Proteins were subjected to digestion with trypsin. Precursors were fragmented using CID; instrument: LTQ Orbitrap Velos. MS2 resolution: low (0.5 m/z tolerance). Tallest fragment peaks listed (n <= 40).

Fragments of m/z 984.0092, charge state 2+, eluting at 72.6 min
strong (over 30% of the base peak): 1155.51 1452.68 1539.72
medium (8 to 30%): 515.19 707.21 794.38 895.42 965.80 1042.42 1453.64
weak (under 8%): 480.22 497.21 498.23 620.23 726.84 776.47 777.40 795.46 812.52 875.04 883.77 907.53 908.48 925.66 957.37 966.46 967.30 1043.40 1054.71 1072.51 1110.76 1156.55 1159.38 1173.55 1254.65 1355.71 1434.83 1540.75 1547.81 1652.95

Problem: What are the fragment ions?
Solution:
620.23: y5
707.21: y6 +S
895.42: y8 +TS
1042.42: y9 +F
1155.51: y10 +L
1254.65: y11 +V
1355.71: y12 +T
1452.68: y13 +P
726.84: y13++
1539.72: y14 +S
515.19: b5
812.52: b8 +PTV
925.66: b9 +L
1072.51: b10 +F
1173.55: b11 +T
1547.81: b15
875.04: y16-H2O++
497.21: b5-H2O
907.53: b9-H2O
908.48: b9-NH3
794.38: b8-H2O or y7
1043.40: y9 isotope
1453.64: y13 isotope
1540.75: y14 isotope

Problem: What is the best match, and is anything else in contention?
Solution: SLNLSPTVLFTSSAESWK, probability 99%

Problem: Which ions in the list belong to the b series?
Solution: b5, b8, b9, b10, b11 and b15.

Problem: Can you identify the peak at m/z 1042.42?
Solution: The peak at m/z 1042.42 belongs to y9, i.e. the last 9 residues (FTSSAESWK), charge 1+.